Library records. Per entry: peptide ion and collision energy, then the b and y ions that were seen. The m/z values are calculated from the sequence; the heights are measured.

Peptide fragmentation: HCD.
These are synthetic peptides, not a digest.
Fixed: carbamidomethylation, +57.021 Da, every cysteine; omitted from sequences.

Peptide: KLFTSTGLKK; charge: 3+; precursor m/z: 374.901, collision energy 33
147.113 | 70 (y1) / 194.650 | 4 (y3²⁺) / 223.160 | 13 (y4²⁺) / 242.186 | 43 (b2) / 273.684 | 9 (y5²⁺) /
275.208 | 100 (y2) / 388.292 | 22 (y3) / 389.255 | 22 (b3) / 445.313 | 87 (y4) / 490.302 | 13 (b4) /
546.361 | 48 (y5) / 577.334 | 13 (b5) / 633.393 | 52 (y6) / 734.441 | 52 (y7) / 881.509 | 13 (y8)

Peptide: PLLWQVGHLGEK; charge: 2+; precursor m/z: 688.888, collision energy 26
147.113 | 16 (y1) / 211.144 | 94 (b2) / 324.228 | 69 (b3) / 333.177 | 21 (y3) / 434.238 | 3 (y8²⁺) /
446.261 | 14 (y4) / 510.307 | 23 (b4) / 527.277 | 13 (y9²⁺) / 583.320 | 14 (y5) / 583.819 | 58 (y10²⁺) /
615.835 | 15 (b11²⁺) / 638.366 | 17 (b5) / 640.341 | 71 (y6) / 737.434 | 18 (b6) / 739.410 | 43 (y7) /
867.468 | 56 (y8) / 931.515 | 11 (b8) / 1044.599 | 12 (b9) / 1053.548 | 100 (y9) / 1101.620 | 4 (b10) /
1166.632 | 61 (y10) / 1230.663 | 5 (b11) / 1279.716 | 5 (y11)

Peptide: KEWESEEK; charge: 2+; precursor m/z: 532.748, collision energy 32
147.113 | 38 (y1) / 258.145 | 36 (b2) / 276.155 | 32 (y2) / 444.224 | 4 (b3) / 492.230 | 30 (y4) /
573.267 | 5 (b4) / 621.273 | 18 (y5) / 660.299 | 5 (b5) / 789.341 | 21 (b6) / 807.352 | 100 (y6) /
918.384 | 26 (b7) / 936.395 | 94 (y7)

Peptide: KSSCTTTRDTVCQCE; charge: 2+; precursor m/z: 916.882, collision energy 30
148.060 | 8 (y1) / 216.134 | 16 (b2) / 308.091 | 80 (y2) / 436.150 | 34 (y3) / 463.197 | 9 (b4) /
596.180 | 79 (y4) / 619.296 | 11 (b11²⁺) / 699.311 | 31 (b12²⁺) / 763.340 | 100 (b13²⁺) / 796.296 | 9 (y6) /
843.356 | 86 (b14²⁺) / 852.835 | 21 (y14²⁺) / 922.441 | 14 (b8) / 1037.468 | 32 (b9) / 1067.424 | 13 (y8) /
1138.516 | 9 (b10) / 1168.472 | 17 (y9) / 1237.584 | 59 (b11) / 1269.520 | 15 (y10) / 1370.568 | 10 (y11)

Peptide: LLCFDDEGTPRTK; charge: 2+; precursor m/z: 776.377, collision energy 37
147.113 | 3 (y1) / 227.175 | 46 (b2) / 248.160 | 7 (y2) / 387.206 | 34 (b3) / 404.262 | 8 (y3) /
501.314 | 93 (y4) / 509.744 | 3 (y9²⁺) / 583.278 | 5 (y10²⁺) / 602.362 | 16 (y5) / 659.383 | 100 (y6) /
663.293 | 14 (y11²⁺) / 719.835 | 3 (y12²⁺) / 788.426 | 98 (y7) / 903.453 | 85 (y8) / 1018.480 | 94 (y9) /
1165.548 | 97 (y10) / 1325.579 | 77 (y11) / 1438.663 | 6 (y12)

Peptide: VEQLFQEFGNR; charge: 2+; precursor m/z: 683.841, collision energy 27
175.119 | 6 (y1) / 229.118 | 35 (b2) / 289.162 | 5 (y2) / 346.183 | 25 (y3) / 357.177 | 75 (b3) /
375.680 | 2 (y6²⁺) / 449.214 | 5 (y7²⁺) / 470.261 | 20 (b4) / 493.252 | 31 (y4) / 505.756 | 2 (y8²⁺) /
569.786 | 21 (y9²⁺) / 617.329 | 9 (b5) / 622.294 | 38 (y5) / 634.307 | 4 (y10²⁺) / 745.388 | 3 (b6) /
750.353 | 61 (y6) / 874.430 | 3 (b7) / 897.421 | 100 (y7) / 1010.505 | 49 (y8) / 1021.499 | 2 (b8) /
1138.564 | 28 (y9) / 1267.607 | 3 (y10)

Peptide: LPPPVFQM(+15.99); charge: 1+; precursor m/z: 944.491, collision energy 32
166.053 | 2 (y1) / 211.144 | 25 (b2) / 294.112 | 3 (y2) / 308.197 | 13 (b3) / 405.250 | 3 (b4) /
441.180 | 7 (y3) / 504.318 | 15 (b5) / 637.301 | 13 (y5) / 651.386 | 12 (b6) / 734.354 | 100 (y6) /
779.445 | 11 (b7) / 831.407 | 64 (y7)

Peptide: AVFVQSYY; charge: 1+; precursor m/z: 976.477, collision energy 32
171.113 | 25 (b2) / 182.081 | 7 (y1) / 318.181 | 100 (b3) / 345.145 | 11 (y2) / 417.250 | 18 (b4) /
432.177 | 3 (y3) / 545.308 | 3 (b5) / 560.235 | 3 (y4) / 632.340 | 4 (b6)

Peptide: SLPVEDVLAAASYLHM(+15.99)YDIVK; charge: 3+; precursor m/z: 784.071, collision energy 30
147.113 | 26 (y1) / 201.123 | 32 (b2) / 246.181 | 20 (y2) / 298.176 | 13 (b3) / 359.265 | 20 (y3) /
461.229 | 12 (y7²⁺) / 474.292 | 3 (y4) / 517.771 | 4 (y8²⁺) / 599.302 | 13 (y9²⁺) / 637.356 | 7 (y5) /
642.818 | 7 (y10²⁺) / 678.337 | 12 (y11²⁺) / 713.855 | 23 (y12²⁺) / 749.374 | 45 (y13²⁺) / 805.916 | 46 (y14²⁺) /
855.450 | 12 (y15²⁺) / 912.964 | 28 (y16²⁺) / 921.450 | 36 (y7) / 977.485 | 100 (y17²⁺) / 995.541 | 4 (b10) /
1027.019 | 28 (y18²⁺) / 1034.534 | 15 (y8) / 1075.546 | 35 (y19²⁺) / 1197.597 | 10 (y9) / 1284.629 | 19 (y10) /
1355.666 | 20 (y11) / 1426.703 | 16 (y12) / 1497.741 | 12 (y13)